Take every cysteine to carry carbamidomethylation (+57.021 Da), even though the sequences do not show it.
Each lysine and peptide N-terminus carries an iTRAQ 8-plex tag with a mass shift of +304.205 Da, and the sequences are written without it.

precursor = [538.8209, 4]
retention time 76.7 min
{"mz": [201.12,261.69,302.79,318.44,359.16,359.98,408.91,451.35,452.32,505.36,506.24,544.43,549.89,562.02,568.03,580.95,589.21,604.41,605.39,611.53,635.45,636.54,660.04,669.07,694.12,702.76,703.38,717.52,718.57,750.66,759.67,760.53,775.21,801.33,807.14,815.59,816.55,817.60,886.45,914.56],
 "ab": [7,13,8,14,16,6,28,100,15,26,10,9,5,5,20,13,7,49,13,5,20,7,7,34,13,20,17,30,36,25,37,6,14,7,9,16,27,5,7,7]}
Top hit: TVVLVDQTEDILAK 0.99
PTMs: only the fixed ones | Chemical formula: C82[13C]14H166N22[15N]2O30 | Precursor error: -3.1 ppm | Cleavages seen: 10 of 13 | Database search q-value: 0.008 | Protein: Hydroxyacyl-coenzyme A dehydrogenase, mitochondrial (Hadh, Q9WVK7) | Residues whose order the peaks leave open: T1-V2, Q7-T8, E9-D10
Fragment ions: 451.35 (y1); 604.41 (b3); 759.67 (b11++); 718.57 (y10++); 669.07 (y9++); 717.52 (b4); 408.91 (b5++); 816.55 (b5); 505.36 (b2); 750.66 (b11-H2O++); 702.76 (b10++); 635.45 (y3); 815.59 (y12-H2O++); 452.32 (y1 13C); 318.44 (y3++); 775.21 (y11++); 261.69 (y2++); 605.39 (b3 13C); 580.95 (b8++); 694.12 (b10-H2O++); 506.24 (b2 13C); 807.14 (b12-H2O++); 302.79 (b3++); 914.56 (b6-NH3); 660.04 (y9-H2O++); 611.53 (y8++); 817.60 (b5 13C)

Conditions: Species: Rattus rattus. Conditions of this sample: material: INS-1E insulinoma cells; strain: INS-1E. Proteins were subjected to digestion with trypsin. Run on LTQ Orbitrap Velos, fragmented with CID. Expect fragment mass errors of up to 0.5 m/z.